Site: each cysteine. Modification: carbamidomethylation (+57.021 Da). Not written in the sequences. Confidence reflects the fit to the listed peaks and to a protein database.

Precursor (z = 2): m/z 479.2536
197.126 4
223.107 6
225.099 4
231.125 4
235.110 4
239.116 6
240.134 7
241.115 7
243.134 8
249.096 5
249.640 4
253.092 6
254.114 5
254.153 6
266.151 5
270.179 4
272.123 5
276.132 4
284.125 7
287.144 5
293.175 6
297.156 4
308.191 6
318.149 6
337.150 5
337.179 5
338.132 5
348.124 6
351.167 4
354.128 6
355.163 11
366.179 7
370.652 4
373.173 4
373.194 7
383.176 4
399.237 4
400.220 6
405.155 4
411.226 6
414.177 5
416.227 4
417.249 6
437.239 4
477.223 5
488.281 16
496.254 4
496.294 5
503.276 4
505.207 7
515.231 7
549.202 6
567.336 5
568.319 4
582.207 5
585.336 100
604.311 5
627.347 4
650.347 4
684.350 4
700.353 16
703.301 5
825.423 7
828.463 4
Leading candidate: EKDPALER
Conf.: 0.99
Alternatives: none in contention
Modified residues: none
Matched intensity: 48%
Peptide ends: one end was not made by the enzyme
Fragment matches:
- 240.134: b2-H2O
- 241.115: b2-NH3
- 243.134: int LE
- 284.125: int DPA
- 293.175: y5 2+
- 355.163: b3-H2O
- 373.173: b3
- 399.237: y3-H2O
- 400.220: y3-NH3
- 411.226: int PALE
- 417.249: y3
- 488.281: y4
- 567.336: y5-H2O
- 568.319: y5-NH3
- 585.336: y5
- 700.353: y6
- 828.463: y7

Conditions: The origin of the sample is Arabidopsis thaliana. Sample details: extract: IgG bead affinity purification, in-gel tryptic digest. Proteins were subjected to digestion with trypsin. Instrument of acquisition: maXis.